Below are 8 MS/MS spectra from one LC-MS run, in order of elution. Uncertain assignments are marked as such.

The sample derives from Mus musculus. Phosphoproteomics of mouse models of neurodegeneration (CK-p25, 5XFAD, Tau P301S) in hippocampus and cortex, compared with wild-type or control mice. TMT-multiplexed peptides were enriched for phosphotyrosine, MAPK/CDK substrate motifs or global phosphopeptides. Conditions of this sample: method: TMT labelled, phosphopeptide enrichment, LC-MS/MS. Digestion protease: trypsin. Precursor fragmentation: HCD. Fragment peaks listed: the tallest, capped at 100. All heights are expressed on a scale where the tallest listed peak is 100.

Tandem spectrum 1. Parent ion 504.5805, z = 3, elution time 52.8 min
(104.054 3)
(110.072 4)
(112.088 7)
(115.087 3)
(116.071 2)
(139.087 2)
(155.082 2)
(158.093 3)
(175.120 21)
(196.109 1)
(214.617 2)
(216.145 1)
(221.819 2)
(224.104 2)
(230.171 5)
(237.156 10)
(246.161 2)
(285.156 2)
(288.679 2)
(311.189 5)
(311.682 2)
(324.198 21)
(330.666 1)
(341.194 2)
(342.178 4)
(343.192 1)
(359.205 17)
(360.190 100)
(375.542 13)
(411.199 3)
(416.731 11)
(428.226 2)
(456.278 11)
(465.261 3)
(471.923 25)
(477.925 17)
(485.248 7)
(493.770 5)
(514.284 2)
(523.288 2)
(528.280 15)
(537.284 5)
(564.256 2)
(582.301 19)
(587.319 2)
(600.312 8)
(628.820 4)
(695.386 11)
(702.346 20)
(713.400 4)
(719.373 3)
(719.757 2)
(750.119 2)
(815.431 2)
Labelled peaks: 175.120 (y1 +R) | 359.205 (y3 +PS) | 237.156 (b2^2+ +(+229.16)-SR) | 719.373 (b4 +MD) | 360.190 (b4^2+) | 416.731 (b5^2+ +L) | 465.261 (b6^2+ +P) | 493.770 (b7^2+ +G) | 158.093 (y1-17) | 341.194 (y3-18) | 342.178 (y3-17) | 428.226 (y4-98) | 214.617 (y4-98^2+) | 485.248 (y5-98) | 582.301 (y6-98) | 695.386 (y7-98) | 456.278 (b2-17) | 587.319 (b3-17) | 702.346 (b4-17) | 815.431 (b5-17) | 528.280 (b8-98^2+) | 471.923 (parent-98^3+) | 155.082 (internal PG) | 104.054 (immonium M) | 112.088 (immonium R-17) | 230.171 (whole tag)
First choice: (+229.16)-SRMDLPGS(+79.97)PSR
Chance of being right: 0.99
Other contenders: n/a
Chemical formula: C56[13C]4H104N18[15N]O22PS; Theoretical neutral mass: 1510.7166 Da

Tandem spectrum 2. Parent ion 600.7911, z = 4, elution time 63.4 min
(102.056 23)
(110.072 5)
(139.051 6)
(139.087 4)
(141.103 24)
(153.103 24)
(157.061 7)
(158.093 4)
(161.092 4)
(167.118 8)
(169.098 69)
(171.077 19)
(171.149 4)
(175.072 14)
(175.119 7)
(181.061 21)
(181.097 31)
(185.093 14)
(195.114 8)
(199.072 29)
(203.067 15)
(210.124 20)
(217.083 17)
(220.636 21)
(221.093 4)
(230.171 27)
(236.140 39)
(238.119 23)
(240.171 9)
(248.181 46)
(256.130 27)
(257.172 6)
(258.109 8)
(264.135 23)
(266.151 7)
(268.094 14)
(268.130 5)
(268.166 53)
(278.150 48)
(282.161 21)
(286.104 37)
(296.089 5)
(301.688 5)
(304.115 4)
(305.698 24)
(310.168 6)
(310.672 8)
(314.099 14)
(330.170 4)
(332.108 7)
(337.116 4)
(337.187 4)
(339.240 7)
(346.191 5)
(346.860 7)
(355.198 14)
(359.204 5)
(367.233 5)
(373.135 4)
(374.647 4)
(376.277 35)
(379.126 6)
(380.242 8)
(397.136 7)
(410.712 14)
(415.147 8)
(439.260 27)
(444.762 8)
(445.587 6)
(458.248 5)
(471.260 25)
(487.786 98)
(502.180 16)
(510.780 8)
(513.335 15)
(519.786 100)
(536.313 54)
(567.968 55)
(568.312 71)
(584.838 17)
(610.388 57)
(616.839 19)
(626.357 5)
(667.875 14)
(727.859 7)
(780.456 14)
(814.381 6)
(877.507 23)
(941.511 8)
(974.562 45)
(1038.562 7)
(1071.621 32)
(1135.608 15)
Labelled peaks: 376.277 (y1 +K(+229.16)) | 513.335 (y2 +H) | 257.172 (y2^2+) | 610.388 (y3 +P) | 305.698 (y3^2+) | 941.511 (y6 +PSM(+15.99)) | 471.260 (y6^2+) | 1038.562 (y7 +P) | 519.786 (y7^2+) | 346.860 (y7^3+) | 1135.608 (y8 +P) | 568.312 (y8^2+) | 616.839 (y9^2+ +P) | 217.083 (b2 +(+42.01)-SS) | 332.108 (b3 +D) | 780.456 (y5-64) | 877.507 (y6-64) | 439.260 (y6-64^2+) | 974.562 (y7-64) | 487.786 (y7-64^2+) | 510.780 (y7-18^2+) | 1071.621 (y8-64) | 536.313 (y8-64^2+) | 584.838 (y9-64^2+) | 199.072 (b2-18) | 314.099 (b3-18) | 415.147 (b4-18) | 502.180 (b5-98) | 102.056 (a1) | 304.115 (a3) | 268.166 (internal PAV) | 367.233 (internal PAVV) | 110.072 (immonium H) | 230.171 (whole tag)
First choice: (+42.01)-SSDTS(+79.97)PAVVTTPPPPSM(+15.99)PHK(+229.16)
Chance of being right: 0.50
Other contenders: (+42.01)-SSDTSPAVVTT(+79.97)PPPPSM(+15.99)PHK(+229.16) (confidence 0.20); (+42.01)-SSDT(+79.97)SPAVVTTPPPPSM(+15.99)PHK(+229.16) (confidence 0.15); (+42.01)-SSDTSPAVVT(+79.97)TPPPPSM(+15.99)PHK(+229.16) (confidence 0.05)
The fragments leave the site open.

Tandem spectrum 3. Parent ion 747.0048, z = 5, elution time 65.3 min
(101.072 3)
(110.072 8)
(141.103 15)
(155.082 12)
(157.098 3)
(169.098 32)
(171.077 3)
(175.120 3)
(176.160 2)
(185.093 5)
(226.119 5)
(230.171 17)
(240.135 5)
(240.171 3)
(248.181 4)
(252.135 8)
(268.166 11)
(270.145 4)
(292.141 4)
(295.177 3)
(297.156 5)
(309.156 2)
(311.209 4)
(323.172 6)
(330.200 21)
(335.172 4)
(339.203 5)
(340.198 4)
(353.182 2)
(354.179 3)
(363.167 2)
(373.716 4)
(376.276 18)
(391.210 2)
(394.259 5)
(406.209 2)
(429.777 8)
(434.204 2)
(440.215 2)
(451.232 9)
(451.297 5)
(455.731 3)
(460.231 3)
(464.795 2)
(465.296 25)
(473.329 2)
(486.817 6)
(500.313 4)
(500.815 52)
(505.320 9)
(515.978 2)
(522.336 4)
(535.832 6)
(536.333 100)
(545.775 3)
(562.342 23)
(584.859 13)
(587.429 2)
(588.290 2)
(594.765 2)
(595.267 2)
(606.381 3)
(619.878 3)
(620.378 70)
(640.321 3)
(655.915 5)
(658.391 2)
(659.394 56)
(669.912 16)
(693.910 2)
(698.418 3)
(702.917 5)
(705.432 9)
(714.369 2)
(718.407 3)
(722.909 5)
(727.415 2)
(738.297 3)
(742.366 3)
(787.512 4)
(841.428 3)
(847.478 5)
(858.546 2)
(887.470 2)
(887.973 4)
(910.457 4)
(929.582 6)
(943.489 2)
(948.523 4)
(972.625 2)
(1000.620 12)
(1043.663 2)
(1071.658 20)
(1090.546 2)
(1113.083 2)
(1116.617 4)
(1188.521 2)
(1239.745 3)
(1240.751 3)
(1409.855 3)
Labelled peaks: 376.276 (y1 +K(+229.16)) | 505.320 (y2 +E) | 562.342 (y3 +G) | 659.394 (y4 +P) | 330.200 (y4^2+) | 373.716 (y5^2+ +S) | 847.478 (y6 +T) | 948.523 (y7 +T) | 1116.617 (y9 +PA) | 742.366 (y20^3+) | 587.429 (b1 +(+229.16)-K(+229.16)) | 787.512 (b3 +AE) | 394.259 (b3^2+) | 858.546 (b4 +A) | 429.777 (b4^2+) | 929.582 (b5 +A) | 465.296 (b5^2+) | 1000.620 (b6 +A) | 500.815 (b6^2+) | 1071.658 (b7 +A) | 536.333 (b7^2+) | 584.859 (b8^2+ +P) | 1239.745 (b9 +A) | 620.378 (b9^2+) | 669.912 (b10^2+ +V) | 1409.855 (b11 +A) | 705.432 (b11^2+) | 887.470 (y16-98^2+) | 972.625 (a6) | 1043.663 (a7) | 141.103 (internal AP-28) | 155.082 (internal PG) | 157.098 (internal SP-28) | 169.098 (internal AP) | 185.093 (internal SP) | 226.119 (internal QP) | 240.135 (internal AAP) | 252.135 (internal PGP) | 268.166 (internal PAV) | 270.145 (internal TPA) | 292.141 (internal PGH) | 297.156 (internal PAQ) | 323.172 (internal APGP) | 339.203 (internal APAV) | 354.179 (internal GPAQ) | 391.210 (internal PGHV) | 451.232 (internal PGPAQ) | 588.290 (internal PAQPGH) | 101.072 (immonium Q) | 110.072 (immonium H) | 230.171 (whole tag) | 887.973 (y16-98^2+ iso1) | 1240.751 (b9 iso1)
First choice: (+229.16)-K(+229.16)AEAAAAPAVAPGPAQPGHVS(+79.97)PTPATTSPGEK(+229.16)
Chance of being right: 0.60
Other contenders: (+229.16)-K(+229.16)AEAAAAPAVAPGPAQPGHVSPT(+79.97)PATTSPGEK(+229.16) (confidence 0.35)
The fragments leave the site open.

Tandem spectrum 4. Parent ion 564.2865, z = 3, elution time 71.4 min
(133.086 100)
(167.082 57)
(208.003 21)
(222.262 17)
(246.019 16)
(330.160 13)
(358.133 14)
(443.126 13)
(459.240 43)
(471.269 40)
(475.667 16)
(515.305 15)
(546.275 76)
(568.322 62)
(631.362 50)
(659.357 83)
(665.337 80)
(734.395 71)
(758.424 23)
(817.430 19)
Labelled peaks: 471.269 (y4) | 568.322 (y5 +P) | 459.240 (b2 +(+229.16)-ND) | 546.275 (b3 +S) | 659.357 (b4 +I) | 758.424 (b5 +V) | 734.395 (y7-98) | 631.362 (a4)
First choice: (+229.16)-NDSIVTPS(+79.97)PPQAR
Chance of being right: 0.95
Other contenders: n/a
Chemical formula: C66[13C]4H117N19[15N]O26P; Theoretical neutral mass: 1689.8290 Da

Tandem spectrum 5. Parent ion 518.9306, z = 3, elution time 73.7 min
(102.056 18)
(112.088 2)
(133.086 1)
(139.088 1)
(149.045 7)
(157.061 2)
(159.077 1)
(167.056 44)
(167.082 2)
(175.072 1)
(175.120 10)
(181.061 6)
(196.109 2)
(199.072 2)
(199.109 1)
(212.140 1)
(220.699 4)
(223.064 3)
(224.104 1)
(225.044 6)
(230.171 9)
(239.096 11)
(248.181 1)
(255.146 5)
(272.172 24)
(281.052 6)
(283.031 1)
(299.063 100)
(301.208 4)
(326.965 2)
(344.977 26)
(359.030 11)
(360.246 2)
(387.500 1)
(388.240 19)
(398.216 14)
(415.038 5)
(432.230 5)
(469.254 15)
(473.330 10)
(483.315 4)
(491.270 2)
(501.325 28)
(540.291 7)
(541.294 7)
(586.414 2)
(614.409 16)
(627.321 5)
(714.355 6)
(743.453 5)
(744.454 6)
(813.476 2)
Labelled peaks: 175.120 (y1 +R) | 272.172 (y2 +P) | 301.208 (b1 +(+229.16)-A) | 388.240 (b2 +S) | 501.325 (b3 +L) | 614.409 (b4 +L) | 743.453 (b5 +E) | 255.146 (y2-17) | 398.216 (y4-98) | 469.254 (y5-98) | 540.291 (y6-98) | 627.321 (y7-98) | 714.355 (y8-98) | 483.315 (b3-18) | 360.246 (a2) | 473.330 (a3) | 586.414 (a4) | 102.056 (immonium E) | 112.088 (immonium R-17) | 230.171 (whole tag)
First choice: (+229.16)-ASLLESSAAGS(+79.97)PR
Chance of being right: 0.99
Other contenders: n/a
Chemical formula: C59[13C]4H109N17[15N]O25P; Theoretical neutral mass: 1553.7653 Da

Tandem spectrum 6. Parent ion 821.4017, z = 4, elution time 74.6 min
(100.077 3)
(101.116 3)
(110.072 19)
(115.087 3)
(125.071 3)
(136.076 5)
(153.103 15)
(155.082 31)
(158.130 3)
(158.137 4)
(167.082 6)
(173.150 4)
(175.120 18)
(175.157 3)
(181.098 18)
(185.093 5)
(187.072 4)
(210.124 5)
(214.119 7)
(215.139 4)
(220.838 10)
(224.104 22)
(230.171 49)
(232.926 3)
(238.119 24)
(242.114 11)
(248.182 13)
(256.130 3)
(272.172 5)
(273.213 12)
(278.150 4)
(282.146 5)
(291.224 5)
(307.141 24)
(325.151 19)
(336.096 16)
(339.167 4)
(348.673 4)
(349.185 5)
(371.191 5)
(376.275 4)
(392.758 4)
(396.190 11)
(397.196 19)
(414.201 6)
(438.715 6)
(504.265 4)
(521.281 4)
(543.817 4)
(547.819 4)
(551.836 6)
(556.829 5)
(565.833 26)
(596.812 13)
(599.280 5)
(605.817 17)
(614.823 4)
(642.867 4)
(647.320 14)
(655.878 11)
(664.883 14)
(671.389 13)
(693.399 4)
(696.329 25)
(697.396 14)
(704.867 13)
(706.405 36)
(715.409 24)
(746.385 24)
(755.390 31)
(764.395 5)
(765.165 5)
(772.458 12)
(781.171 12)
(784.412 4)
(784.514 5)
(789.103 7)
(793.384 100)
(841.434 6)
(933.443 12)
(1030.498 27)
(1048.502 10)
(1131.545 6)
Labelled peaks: 175.120 (y1 +R) | 349.185 (y3 +SS) | 599.280 (y5 +SY) | 696.329 (y6 +P) | 348.673 (y6^2+) | 793.384 (y7 +P) | 397.196 (y7^2+) | 614.823 (b8^2+) | 764.395 (b11^2+ +PTT) | 841.434 (b13^2+ +PG) | 438.715 (y8-98^2+) | 933.443 (y9-98) | 1030.498 (y10-98) | 1131.545 (y11-98) | 784.514 (b4-98) | 392.758 (b4-98^2+) | 565.833 (b8-98^2+) | 605.817 (b8-18^2+) | 664.883 (b10-98^2+) | 704.867 (b10-18^2+) | 715.409 (b11-98^2+) | 755.390 (b11-18^2+) | 273.213 (a1) | 224.104 (internal PGS-18) | 238.119 (internal TPG-18) | 242.114 (internal PGS) | 256.130 (internal TPG) | 282.146 (internal PPS) | 336.096 (internal PGT(+79.97)) | 414.201 (internal PGSTA) | 136.076 (immonium Y) | 230.171 (whole tag)
First choice: (+229.16)-AGK(+229.16)S(+79.97)GTSTPTTPGSTAITPGT(+79.97)PPSYSSR
Chance of being right: 0.65
Other contenders: (+229.16)-AGK(+229.16)SGTST(+79.97)PTTPGSTAITPGT(+79.97)PPSYSSR (confidence 0.10); (+229.16)-AGK(+229.16)S(+79.97)GTSTPTTPGSTAIT(+79.97)PGTPPSYSSR (confidence 0.05); (+229.16)-AGK(+229.16)SGTS(+79.97)TPTTPGSTAITPGT(+79.97)PPSYSSR (confidence 0.05)
The fragments leave the site open.

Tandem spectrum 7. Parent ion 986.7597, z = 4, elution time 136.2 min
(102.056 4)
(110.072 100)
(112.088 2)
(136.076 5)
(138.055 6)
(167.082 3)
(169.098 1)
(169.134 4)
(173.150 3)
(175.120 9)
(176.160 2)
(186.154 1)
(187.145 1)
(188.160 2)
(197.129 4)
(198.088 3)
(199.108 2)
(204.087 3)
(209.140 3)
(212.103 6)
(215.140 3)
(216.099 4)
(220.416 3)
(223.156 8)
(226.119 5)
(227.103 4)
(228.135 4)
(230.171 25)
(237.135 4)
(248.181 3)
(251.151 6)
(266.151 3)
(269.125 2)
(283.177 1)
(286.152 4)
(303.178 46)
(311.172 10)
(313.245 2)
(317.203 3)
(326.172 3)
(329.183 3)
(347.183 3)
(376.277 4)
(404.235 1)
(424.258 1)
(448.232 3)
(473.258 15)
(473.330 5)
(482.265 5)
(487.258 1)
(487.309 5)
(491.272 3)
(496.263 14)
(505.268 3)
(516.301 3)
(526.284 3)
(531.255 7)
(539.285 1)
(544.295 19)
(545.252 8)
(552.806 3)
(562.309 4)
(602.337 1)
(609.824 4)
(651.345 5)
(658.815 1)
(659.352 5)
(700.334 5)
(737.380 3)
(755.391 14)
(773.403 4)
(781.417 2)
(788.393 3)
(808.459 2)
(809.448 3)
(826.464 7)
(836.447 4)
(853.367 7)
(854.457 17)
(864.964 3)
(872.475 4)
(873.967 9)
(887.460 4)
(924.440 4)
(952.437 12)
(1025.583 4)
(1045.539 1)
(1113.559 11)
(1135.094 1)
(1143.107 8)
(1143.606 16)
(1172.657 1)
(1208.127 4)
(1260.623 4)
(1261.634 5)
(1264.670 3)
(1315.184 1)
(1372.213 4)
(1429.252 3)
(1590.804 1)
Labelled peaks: 175.120 (y1 +R) | 303.178 (y2 +Q) | 659.352 (y5 +LQD) | 788.393 (y6 +E) | 887.460 (y7 +V) | 1113.559 (y9 +PE) | 1260.623 (y10 +F) | 809.448 (y11^2+ +K(+229.16)) | 873.967 (y12^2+ +E) | 1143.107 (y17^2+) | 317.203 (b1 +(+229.16)-S) | 404.235 (b2 +S) | 853.367 (b6) | 952.437 (b7 +V) | 545.252 (b8^2+ +H) | 658.815 (b10^2+ +IN) | 286.152 (y2-17) | 864.964 (y12-18^2+) | 473.258 (b3-98) | 544.295 (b4-98) | 755.391 (b6-98) | 854.457 (b7-98) | 496.263 (b8-98^2+) | 552.806 (b9-98^2+) | 609.824 (b10-98^2+) | 700.334 (b11-18^2+) | 781.417 (b13-98^2+) | 924.440 (a7) | 169.098 (internal AP) | 169.134 (internal PV-28) | 187.145 (internal TI-28) | 197.129 (internal PV) | 198.088 (internal NT-18) | 199.108 (internal EP-28) | 209.140 (internal VH-28) | 212.103 (internal PN) | 215.140 (internal TI) | 216.099 (internal NT) | 223.156 (internal HI-28) | 227.103 (internal EP) | 228.135 (internal IN) | 237.135 (internal VH) | 251.151 (internal HI) | 311.172 (internal PNV) | 326.172 (internal EPV) | 329.183 (internal INT) | 424.258 (internal PVNI) | 448.232 (internal PNVH) | 487.309 (internal EK(+229.16)) | 539.285 (internal PVNID) | 602.337 (internal DEK(+229.16)) | 102.056 (immonium E) | 110.072 (immonium H) | 112.088 (immonium R-17) | 230.171 (whole tag) | 1143.606 (y17^2+ iso1) | 1261.634 (y10 iso1)
First choice: (+229.16)-SSS(+79.97)APNVHINTIEPVNIDEK(+229.16)FPEVELQDQR
Chance of being right: 0.95
Other contenders: n/a
Chemical formula: C163[13C]8H274N43[15N]2O59P; Theoretical neutral mass: 3942.9770 Da; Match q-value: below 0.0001

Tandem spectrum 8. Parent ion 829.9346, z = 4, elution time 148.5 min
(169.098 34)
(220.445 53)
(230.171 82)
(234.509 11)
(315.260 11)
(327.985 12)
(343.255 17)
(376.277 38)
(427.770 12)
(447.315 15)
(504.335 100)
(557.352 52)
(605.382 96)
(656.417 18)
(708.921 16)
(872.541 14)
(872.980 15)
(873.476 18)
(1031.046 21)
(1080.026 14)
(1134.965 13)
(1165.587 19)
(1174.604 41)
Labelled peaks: 376.277 (y1 +K(+229.16)) | 447.315 (y2 +A) | 504.335 (y3 +G) | 605.382 (y4 +T) | 872.541 (y7 +PAV) | 343.255 (b1 +(+229.16)-L) | 557.352 (b3 +VD) | 656.417 (b4 +V) | 1165.587 (b16^2+) | 427.770 (y7-18^2+) | 872.980 (b11-98^2+) | 315.260 (a1) | 169.098 (internal PA) | 230.171 (whole tag) | 873.476 (b11-98^2+ iso1)
First choice: (+229.16)-LVDVIC(+57.02)EK(+229.16)MS(+79.97)ESLDTADPAVTGAK(+229.16)
Chance of being right: 0.55
Other contenders: (+229.16)-LVDVIC(+57.02)EK(+229.16)MSES(+79.97)LDTADPAVTGAK(+229.16) (confidence 0.20); (+229.16)-LVDVIC(+57.02)EK(+229.16)MSESLDT(+79.97)ADPAVTGAK(+229.16) (confidence 0.10)
The fragments leave the site open.